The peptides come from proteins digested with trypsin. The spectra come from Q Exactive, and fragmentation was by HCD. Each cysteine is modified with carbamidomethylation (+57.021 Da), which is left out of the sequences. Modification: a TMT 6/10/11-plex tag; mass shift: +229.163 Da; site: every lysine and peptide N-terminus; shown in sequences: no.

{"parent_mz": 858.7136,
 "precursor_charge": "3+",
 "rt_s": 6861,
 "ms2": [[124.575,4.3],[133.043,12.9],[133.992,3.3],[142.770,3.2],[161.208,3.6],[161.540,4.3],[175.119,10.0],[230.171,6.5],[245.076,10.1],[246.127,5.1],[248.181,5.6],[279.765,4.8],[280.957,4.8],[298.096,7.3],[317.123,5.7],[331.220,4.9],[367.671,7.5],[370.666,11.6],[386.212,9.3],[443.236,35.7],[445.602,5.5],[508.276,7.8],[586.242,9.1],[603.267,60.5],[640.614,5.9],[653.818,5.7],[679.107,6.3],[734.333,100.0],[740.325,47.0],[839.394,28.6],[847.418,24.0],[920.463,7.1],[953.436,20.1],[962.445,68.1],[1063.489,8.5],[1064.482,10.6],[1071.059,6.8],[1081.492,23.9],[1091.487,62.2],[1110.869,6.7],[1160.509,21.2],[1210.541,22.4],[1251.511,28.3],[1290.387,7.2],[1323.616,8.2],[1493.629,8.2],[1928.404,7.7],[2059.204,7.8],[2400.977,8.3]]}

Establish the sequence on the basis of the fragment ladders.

The precursor m/z of 858.7136 at charge 3+ translates to a neutral mass of 2573.119 Da.

y ions: C-terminus first, starting mass water plus a proton (19.018):
y1 175.119: +156.101 = R
y3 386.212: +211.093 = possibly N + P
y4 443.236: +57.024 = G
y5 603.267: +160.031 = C(+57.02)
y6 740.325: +137.058 = H
y7 839.394: +99.069 = V
y8 953.436: +114.042 = N
y9 1081.492: +128.056 = Q
y10 1210.541: +129.049 = E
y11 1323.616: +113.075 = L/I
Step from the last y ion to MH+: 1250.51 = a gap, left open

b series, reading in from the N-terminus, initial value a proton (1.007):
b1 331.220: +330.213 = T with the terminal +229.16
b? 734.333: +403.113 = a gap, left open
b? 847.418: +113.085 = L/I
b? 962.445: +115.027 = D
b? 1091.487: +129.042 = E
b? 1251.511: +160.024 = C(+57.02)

So far the sequence reads T[403.113]LDECLEQNVHCG[211.093]R, with masses in place of the unread parts. L is written for L/I.

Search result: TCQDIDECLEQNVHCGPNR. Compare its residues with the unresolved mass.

The gap of 403.113 is C[+57.0215]QD, calculated 403.116.
The gap of 211.093 is PN, calculated 211.096.
Its calculated mass is 2573.126 Da, and the precursor gives 2573.119.

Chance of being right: 99%
What each peak is:
mz,ion
175.119,y1
386.212,y3
443.236,y4
603.267,y5
740.325,y6
370.666,y6++
839.394,y7
953.436,y8
1081.492,y9
1210.541,y10
1323.616,y11
331.220,b1
734.333,b4
847.418,b5
962.445,b6
1091.487,b7
1251.511,b8
586.242,y5-NH3
1063.489,a7
245.076,int. DE
298.096,int. HC
133.043,immonium C(cam)
230.171,cleaved tag